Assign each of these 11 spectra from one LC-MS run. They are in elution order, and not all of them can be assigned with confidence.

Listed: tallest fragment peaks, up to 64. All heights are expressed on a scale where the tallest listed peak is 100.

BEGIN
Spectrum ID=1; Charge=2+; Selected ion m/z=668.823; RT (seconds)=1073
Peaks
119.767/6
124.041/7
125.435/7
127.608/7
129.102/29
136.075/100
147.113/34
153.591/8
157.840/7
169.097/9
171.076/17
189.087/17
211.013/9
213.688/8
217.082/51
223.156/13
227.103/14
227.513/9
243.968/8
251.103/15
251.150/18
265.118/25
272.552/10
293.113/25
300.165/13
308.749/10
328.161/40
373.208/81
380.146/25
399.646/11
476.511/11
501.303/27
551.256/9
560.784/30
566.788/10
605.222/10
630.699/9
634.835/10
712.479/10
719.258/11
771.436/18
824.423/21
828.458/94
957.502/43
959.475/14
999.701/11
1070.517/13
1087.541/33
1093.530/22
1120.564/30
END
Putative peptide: TDYEGGNVKPEK (near certain)
Calculated monoisotopic mass: 1335.6307 Da
Protein match: TonB-dependent receptor (Fjoh_1588, A5FJJ6)
Residues: 500-511
Order not shown by the fragments: T1-D2, G6-V8, P10-E11
Peak labels: y1-H2O (129.10) | immonium Y (136.08) | y1 (147.11) | a2 (189.09) | b2 (217.08) | int(PE) (227.10) | int(YE-CO) (265.12) | int(YE) (293.11) | int(GGNV) (328.16) | y3 (373.21) | b3 (380.15) | y4 (501.30) | y10++ (560.78) | b6-H2O (605.22) | b7-H2O (719.26) | y7 (771.44) | y8 (828.46) | y9 (957.50) | y10 (1120.56)

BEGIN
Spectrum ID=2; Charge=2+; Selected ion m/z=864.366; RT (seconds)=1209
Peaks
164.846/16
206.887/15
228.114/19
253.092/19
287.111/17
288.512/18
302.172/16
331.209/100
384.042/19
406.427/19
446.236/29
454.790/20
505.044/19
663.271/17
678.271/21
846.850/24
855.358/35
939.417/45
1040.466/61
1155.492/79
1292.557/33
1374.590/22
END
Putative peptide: YTGNHDTYTNDDGVR (very likely)
Calculated monoisotopic mass: 1726.7183 Da
Protein match: Candidate alpha glycosidase Glycoside hydrolase family 13 (Fjoh_1208, A5FKN4)
Residues: 292-306
Order not shown by the fragments: Y1-N4, Y8-D11, G13-R15
Peak labels: int(HD) (253.09) | y3 (331.21) | y4 (446.24) | precursor-H2O++ (855.36) | y8 (939.42) | y9 (1040.47) | y10 (1155.49) | y11 (1292.56)

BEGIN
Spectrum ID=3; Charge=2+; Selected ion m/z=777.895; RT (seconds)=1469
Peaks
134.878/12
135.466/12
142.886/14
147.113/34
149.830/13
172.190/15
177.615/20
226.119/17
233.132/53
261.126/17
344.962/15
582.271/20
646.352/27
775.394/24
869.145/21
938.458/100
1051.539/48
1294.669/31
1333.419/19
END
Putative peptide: M[+15.9949]IDKLYEASNAGVK (very likely)
Calculated monoisotopic mass: 1553.7759 Da
Protein match: Polyphosphate kinase (ppk, A5FB84)
Residues: 541-554
Order not shown by the fragments: M1-I2, D3-K4, A8-V13
Peak labels: y1 (147.11) | a2 (233.13) | b2 (261.13) | b10-H2O++ (582.27) | y7 (646.35) | y8 (775.39) | y9 (938.46) | y10 (1051.54) | y12 (1294.67)

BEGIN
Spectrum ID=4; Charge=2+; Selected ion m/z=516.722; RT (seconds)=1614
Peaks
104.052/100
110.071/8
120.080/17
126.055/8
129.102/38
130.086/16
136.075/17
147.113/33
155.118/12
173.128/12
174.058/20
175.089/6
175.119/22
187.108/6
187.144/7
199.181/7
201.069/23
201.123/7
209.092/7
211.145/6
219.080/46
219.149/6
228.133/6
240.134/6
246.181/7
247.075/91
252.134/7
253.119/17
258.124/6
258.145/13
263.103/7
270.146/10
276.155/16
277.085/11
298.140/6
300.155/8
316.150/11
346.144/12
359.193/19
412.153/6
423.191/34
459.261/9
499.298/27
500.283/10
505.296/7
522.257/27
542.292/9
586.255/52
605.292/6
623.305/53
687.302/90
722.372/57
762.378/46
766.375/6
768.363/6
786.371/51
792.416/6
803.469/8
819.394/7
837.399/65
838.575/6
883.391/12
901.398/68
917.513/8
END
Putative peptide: MDVTYM[+15.9949]EK (near certain)
Calculated monoisotopic mass: 1031.4304 Da
Protein match: Hypothetical lipoprotein (Fjoh_0561, A5FMH4)
Residues: 51-58
Order not shown by the fragments: none
Peak labels: immonium M (104.05) | y1-H2O (129.10) | y1-NH3 (130.09) | immonium Y (136.08) | y1 (147.11) | int(VT-CO) (173.13) | int(VT) (201.12) | a2 (219.08) | b2 (247.08) | y2-H2O (258.15) | y2 (276.16) | int(M[+15.9949]E) (277.09) | int(DVT-H2O) (298.14) | int(DVT) (316.15) | b3 (346.14) | y3-CH4SO (359.19) | int(TYM[+15.9949]) (412.15) | y3 (423.19) | y4-CH4SO (522.26) | y4 (586.26) | y5-CH4SO (623.31) | y5 (687.30) | y6-CH4SO (722.37) | y6-H2O (768.36) | y6 (786.37) | y7-CH4SO (837.40) | y7-H2O (883.39) | y7 (901.40)

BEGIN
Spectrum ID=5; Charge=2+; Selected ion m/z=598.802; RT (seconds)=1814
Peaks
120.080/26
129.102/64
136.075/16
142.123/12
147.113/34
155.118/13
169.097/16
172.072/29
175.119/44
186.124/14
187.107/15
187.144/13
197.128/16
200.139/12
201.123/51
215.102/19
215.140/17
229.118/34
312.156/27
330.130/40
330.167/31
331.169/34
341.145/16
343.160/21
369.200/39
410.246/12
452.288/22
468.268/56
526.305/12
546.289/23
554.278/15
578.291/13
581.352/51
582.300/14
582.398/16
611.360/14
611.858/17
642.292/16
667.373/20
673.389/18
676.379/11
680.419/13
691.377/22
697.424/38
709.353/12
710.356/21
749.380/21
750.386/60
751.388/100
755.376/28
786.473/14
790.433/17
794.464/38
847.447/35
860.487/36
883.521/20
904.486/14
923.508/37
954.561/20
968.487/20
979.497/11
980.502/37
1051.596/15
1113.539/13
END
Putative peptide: VENVLM[+15.9949]FNSK (very likely)
Calculated monoisotopic mass: 1195.5907 Da
Protein match: Malate dehydrogenase (Oxaloacetate-decarboxylating) (NADP(+))., Phosphate acetyltransferase (Fjoh_1651, A5FJD9)
Residues: 214-223
Order not shown by the fragments: V1-E2, M6-S9
Peak labels: immonium F (120.08) | y1-H2O (129.10) | y1 (147.11) | a2 (201.12) | b2 (229.12) | b3 (343.16) | y5-CH4SO (578.29) | y5 (642.29) | y6-CH4SO (691.38) | y6 (755.38) | y8-CH4SO (904.49) | y8 (968.49)

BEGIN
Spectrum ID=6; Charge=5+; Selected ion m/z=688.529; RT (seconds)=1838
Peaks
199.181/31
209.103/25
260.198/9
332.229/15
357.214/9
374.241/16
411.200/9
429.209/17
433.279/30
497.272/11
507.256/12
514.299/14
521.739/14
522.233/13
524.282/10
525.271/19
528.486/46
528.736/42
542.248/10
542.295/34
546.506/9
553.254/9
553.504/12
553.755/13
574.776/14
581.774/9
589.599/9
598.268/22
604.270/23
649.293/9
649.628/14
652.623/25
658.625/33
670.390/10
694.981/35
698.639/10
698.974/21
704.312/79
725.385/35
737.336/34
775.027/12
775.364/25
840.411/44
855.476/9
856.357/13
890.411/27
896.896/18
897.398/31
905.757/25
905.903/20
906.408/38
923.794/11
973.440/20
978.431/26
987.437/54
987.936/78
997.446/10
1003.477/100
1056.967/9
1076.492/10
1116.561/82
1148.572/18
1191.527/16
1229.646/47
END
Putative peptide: HAETTMANHFRPDNTSYHVIIYDYETGKK (very likely)
Calculated monoisotopic mass: 3437.6099 Da
Protein match: Candidate d-4,5 unsaturated beta-glycuronidase Glycoside hydrolase family 88 (Fjoh_2406, A5FH92)
Residues: 202-230
Order not shown by the fragments: H1-A2, E3-N8, H9-S16, Y24-E25, G27-K29
Peak labels: b2 (209.10) | y3 (332.23) | y4 (433.28) | b5-H2O (522.23) | b16+++ (604.27) | b17+++ (658.63) | b18+++ (704.31) | y6 (725.39) | b19+++ (737.34) | b20+++ (775.03) | b20+++ 13C (775.36) | y7 (840.41) | b8 (856.36) | b16-H2O++ (896.90) | b16-NH3++ (897.40) | b16++ (905.90) | b16++ 13C (906.41) | b17-H2O++ (978.43) | b17++ (987.44) | b17++ 13C (987.94) | y8 (1003.48) | y9 (1116.56) | y10 (1229.65)

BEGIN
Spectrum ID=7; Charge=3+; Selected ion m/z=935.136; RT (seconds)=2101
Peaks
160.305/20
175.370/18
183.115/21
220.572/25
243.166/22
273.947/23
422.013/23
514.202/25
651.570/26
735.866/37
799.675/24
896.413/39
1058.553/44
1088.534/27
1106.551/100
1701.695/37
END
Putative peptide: LSTALKEEHNVTM[+15.9949]LNPLSSDLSTMR (toss-up)
Peak labels: b2-H2O (183.12) | b13++ (735.87) | y8 (896.41) | y10-H2O (1088.53) | y10 (1106.55)

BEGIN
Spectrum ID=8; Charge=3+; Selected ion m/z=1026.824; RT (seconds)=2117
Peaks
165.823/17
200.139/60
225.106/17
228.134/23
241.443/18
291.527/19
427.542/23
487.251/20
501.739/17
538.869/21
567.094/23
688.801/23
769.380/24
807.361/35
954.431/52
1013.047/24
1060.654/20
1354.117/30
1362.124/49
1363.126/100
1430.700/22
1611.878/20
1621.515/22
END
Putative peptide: NLKPDFESLTHHNDTLYVFGSGSTENR (toss-up)
Peak labels: a2 (200.14) | b2 (228.13) | y8 (807.36) | y9 (954.43) | y24++ (1362.12) | y13 (1430.70)

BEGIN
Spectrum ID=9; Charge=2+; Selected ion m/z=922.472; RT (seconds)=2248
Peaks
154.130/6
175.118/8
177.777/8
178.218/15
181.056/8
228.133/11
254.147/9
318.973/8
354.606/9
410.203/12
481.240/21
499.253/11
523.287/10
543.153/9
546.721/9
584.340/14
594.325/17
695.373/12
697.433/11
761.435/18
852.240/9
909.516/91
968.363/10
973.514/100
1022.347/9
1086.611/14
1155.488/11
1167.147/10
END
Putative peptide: NLNSNNTIPDLNVM[+15.9949]IR (very likely)
Calculated monoisotopic mass: 1842.9258 Da
Protein match: T9SS type A sorting domain-containing protein (Fjoh_3777, A5FDD4)
Residues: 670-685
Order not shown by the fragments: N1-L2, N3-N6, P9-D10, L11-I15
Peak labels: y1 (175.12) | b2 (228.13) | y10++ (594.33) | y6-CH4SO (697.43) | y6 (761.44) | y8-CH4SO (909.52) | y8 (973.51) | y9 (1086.61)

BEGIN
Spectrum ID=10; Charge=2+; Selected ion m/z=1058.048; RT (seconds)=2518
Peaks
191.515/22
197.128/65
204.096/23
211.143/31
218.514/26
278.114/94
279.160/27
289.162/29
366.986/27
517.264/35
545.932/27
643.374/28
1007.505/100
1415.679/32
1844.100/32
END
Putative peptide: YNIPVIFNFPAGHIQDNR (toss-up)
Peak labels: int(PV) (197.13) | int(IP) (211.14) | b2 (278.11) | y2 (289.16) | y9 (1007.51) | y12 (1415.68)

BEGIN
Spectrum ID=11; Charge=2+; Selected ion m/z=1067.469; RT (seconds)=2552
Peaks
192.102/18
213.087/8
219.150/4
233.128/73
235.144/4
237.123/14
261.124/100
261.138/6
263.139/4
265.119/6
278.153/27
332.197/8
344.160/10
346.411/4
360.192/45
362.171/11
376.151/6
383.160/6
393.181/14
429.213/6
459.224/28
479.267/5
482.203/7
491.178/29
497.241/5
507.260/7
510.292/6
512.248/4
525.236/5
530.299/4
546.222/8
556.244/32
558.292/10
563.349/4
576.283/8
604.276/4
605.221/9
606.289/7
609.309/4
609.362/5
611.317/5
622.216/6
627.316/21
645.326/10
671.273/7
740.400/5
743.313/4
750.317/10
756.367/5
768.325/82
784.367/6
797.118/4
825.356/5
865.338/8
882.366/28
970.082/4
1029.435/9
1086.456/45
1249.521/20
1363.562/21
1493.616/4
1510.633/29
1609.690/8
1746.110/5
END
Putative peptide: YTPYVFNYGFNPDYDMK (near certain)
Calculated monoisotopic mass: 2132.9190 Da
Protein match: Uncharacterized protein (Fjoh_0601, A5FMD1)
Residues: 808-824
Order not shown by the fragments: Y1-T2, M16-K17
Peak labels: int(PD) (213.09) | int(YV-CO) (235.14) | a2 (237.12) | y2-NH3 (261.12) | int(YV) (263.14) | b2 (265.12) | y2 (278.15) | b3-H2O (344.16) | int(PYV) (360.19) | b3 (362.17) | y3-NH3 (376.15) | y3 (393.18) | int(FNYG) (482.20) | int(PDYD) (491.18) | a4 (497.24) | int(PYVF) (507.26) | b4 (525.24) | y4 (556.24) | b5-H2O (606.29) | int(PDYDM) (622.22) | y5 (671.27) | y6-H2O (750.32) | y6 (768.33) | int(PYVFNY) (784.37) | y7-NH3 (865.34) | y7 (882.37) | y8 (1029.44) | y9 (1086.46) | y10 (1249.52) | y11 (1363.56) | y12-NH3 (1493.62) | y12 (1510.63) | y13 (1609.69)

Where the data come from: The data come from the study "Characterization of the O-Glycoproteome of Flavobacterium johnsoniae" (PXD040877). Sample organism: Flavobacterium johnsoniae UW101. Conditions of this sample: strain: UW101; extract: SDS-PAGE gel bands, trypsin digest. Proteolytic enzyme: trypsin. Measured on Orbitrap Fusion Lumos.